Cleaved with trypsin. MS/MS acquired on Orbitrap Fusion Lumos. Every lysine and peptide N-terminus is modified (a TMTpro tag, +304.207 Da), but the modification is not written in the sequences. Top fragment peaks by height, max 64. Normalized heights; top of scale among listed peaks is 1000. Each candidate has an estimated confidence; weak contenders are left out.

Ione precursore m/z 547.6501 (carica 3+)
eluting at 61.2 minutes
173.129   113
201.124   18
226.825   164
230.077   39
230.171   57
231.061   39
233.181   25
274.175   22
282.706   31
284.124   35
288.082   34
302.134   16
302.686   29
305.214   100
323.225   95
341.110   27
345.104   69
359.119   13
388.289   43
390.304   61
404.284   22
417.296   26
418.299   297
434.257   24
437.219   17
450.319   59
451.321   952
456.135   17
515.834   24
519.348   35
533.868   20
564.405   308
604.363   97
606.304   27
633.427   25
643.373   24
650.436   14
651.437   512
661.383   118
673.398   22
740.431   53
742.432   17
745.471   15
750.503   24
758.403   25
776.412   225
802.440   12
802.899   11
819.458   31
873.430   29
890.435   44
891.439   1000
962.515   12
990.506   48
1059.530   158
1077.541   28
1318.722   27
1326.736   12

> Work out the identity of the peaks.
ion	m/z
b6	891.439
y1	451.321
y3	651.437
y2	564.405
b1	418.299
b5	776.412
b8-H2O	1059.530
b4	661.383
internal-SL-CO	173.129
whole tag	305.214
b3	604.363
internal-GGN(deam)D	345.104
a1	390.304
b7	990.506
internal-GGN(deam)	230.077
internal-N(deam)D	231.061
internal-DVS-H2O	284.124
a2	519.348
internal-GN(deam)D	288.082
y2 2+	282.706
b6-H2O	873.430
b8	1077.541
b5-H2O	758.403
y3-H2O	633.427
y4	750.503
b4-H2O	643.373
internal-SL	201.124
internal-DVS	302.134
internal-EGGN(deam)	359.119
a7	962.515

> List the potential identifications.
LEGGN(deam)DVSLK [99%]

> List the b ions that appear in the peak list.
b1, b3, b4, b5, b6, b7 and b8.

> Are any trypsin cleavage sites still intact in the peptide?
No, none.